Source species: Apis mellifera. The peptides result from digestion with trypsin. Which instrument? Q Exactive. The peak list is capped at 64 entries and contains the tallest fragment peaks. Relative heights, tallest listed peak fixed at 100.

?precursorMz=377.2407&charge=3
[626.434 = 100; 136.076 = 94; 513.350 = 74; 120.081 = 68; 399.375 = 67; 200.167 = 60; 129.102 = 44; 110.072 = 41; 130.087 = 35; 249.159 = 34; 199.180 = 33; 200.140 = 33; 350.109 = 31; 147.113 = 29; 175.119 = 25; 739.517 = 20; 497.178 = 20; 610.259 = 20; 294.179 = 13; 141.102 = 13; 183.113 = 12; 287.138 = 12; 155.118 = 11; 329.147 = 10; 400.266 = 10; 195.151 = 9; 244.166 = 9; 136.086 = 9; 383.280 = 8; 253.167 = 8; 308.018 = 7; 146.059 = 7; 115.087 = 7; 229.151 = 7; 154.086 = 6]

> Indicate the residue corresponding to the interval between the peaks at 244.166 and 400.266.
Subtraction gives 156.100, which matches the residue mass of arginine (R) (156.101).

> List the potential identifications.
NIYLLLRPK
Confidence: very strong, 99%
Competing matches: n/a

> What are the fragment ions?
{"y1-H2O": 129.102, "y1-NH3": 130.087, "immonium Y": 136.076, "y1": 147.113, "a2": 200.140, "y2": 244.166, "y3": 400.266, "y4": 513.350, "y5": 626.434, "y6": 739.517}